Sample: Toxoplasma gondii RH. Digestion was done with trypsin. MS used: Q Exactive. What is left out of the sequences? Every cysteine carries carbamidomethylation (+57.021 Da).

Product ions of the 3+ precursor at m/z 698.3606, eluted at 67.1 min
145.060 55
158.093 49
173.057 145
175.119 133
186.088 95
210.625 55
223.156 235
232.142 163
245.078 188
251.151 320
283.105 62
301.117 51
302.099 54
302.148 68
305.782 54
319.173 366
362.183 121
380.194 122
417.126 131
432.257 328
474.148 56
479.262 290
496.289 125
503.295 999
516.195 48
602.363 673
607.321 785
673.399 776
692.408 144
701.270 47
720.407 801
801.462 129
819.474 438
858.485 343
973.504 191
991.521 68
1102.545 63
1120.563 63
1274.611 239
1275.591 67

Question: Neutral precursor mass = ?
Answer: 2092.060 Da; that is (m/z − 1.00728) times 3.

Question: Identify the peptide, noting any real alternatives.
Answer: HIEVQIVGDEDGQAVALSGR
Est. probability: 0.99

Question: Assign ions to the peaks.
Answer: y5 503.295; b6 720.407; b5 607.321; y7 673.399; y6 602.363; b7 819.474; y3 319.173; y9 858.485; y4 432.257; b2 251.151; b4 479.262; y13 1274.611; a2 223.156; y10 973.504; DE internal 245.078; y2 232.142; GD internal 173.057; a6 692.408; y1 175.119; GDED internal 417.126; y8 801.462; b3 380.194; b3-H2O 362.183; GQ internal 186.088; b9 991.521; y3-NH3 302.148; b12-NH3 1275.591; y11 1102.545; b10 1120.563; SG internal 145.060; GDE internal 302.099; DGQ internal 301.117; y1-NH3 158.093